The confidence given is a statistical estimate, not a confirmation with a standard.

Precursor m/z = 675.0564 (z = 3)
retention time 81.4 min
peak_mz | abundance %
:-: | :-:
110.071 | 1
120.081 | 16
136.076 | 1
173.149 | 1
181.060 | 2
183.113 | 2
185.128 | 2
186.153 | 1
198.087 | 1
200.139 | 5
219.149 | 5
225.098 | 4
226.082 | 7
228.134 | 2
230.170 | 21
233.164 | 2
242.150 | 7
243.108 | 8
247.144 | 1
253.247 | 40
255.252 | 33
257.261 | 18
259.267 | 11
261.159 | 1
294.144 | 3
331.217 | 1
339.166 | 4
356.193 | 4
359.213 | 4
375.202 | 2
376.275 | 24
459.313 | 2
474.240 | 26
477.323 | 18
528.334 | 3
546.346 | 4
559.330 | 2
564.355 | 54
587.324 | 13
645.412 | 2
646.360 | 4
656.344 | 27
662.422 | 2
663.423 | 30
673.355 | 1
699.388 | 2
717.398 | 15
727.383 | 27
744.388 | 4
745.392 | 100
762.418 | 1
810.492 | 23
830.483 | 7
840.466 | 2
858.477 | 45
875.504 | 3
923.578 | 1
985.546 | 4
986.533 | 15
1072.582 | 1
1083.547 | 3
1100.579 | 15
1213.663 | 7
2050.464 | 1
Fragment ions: 376.275 (y1 +K[TMT6plex]), 477.323 (y2 +T), 564.355 (y3 +S), 663.423 (y4 +V), 810.492 (y5 +F), 923.578 (y6 +L), 359.213 (b1 +[TMT6plex]-E), 474.240 (b2 +D), 587.324 (b3 +L), 745.392 (b5 +SA), 858.477 (b6 +L), 986.533 (b7 +Q), 1100.579 (b8 +N), 1213.663 (b9 +L), 459.313 (y2-H2O), 546.346 (y3-H2O), 645.412 (y4-H2O), 656.344 (b4-H2O), 727.383 (b5-H2O), 840.466 (b6-H2O), 1083.547 (b8-NH3), 331.217 (a1), 559.330 (a3), 717.398 (a5), 830.483 (a6), 1072.582 (a8), 185.128 (AL internal), 200.139 (NL-CO internal), 219.149 (FV-CO internal), 228.134 (NL internal), 233.164 (LF-CO internal), 242.150 (LQ internal), 243.108 (QN internal), 247.144 (FV internal), 261.159 (LF internal), 356.193 (LQN internal), 375.202 (NLF internal), 120.081 (imm F), 230.170 (whole tag)
Hits: {"[TMT6plex]-EDLSALQNLFVSTK[TMT6plex]": 0.99}
PTMs: a TMT 6/10/11-plex tag on the N-terminus and a TMT 6/10/11-plex tag on K14; Formula: C85[13C]8H153N19[15N]2O28; Calculated mass: 2022.1403 Da; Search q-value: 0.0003; Source protein: Uncharacterized protein (KIW84_074098, A0A9D4VSV0); Precursor neutral mass: 2022.147 Da

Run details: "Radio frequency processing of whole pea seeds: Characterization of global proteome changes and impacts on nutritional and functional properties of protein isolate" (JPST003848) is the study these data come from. Origin (species): Lathyrus oleraceus subsp. oleraceus. Recorded for this sample: material: seed protein isolate. Cleavage enzyme: trypsin. The spectra were recorded on Q Exactive.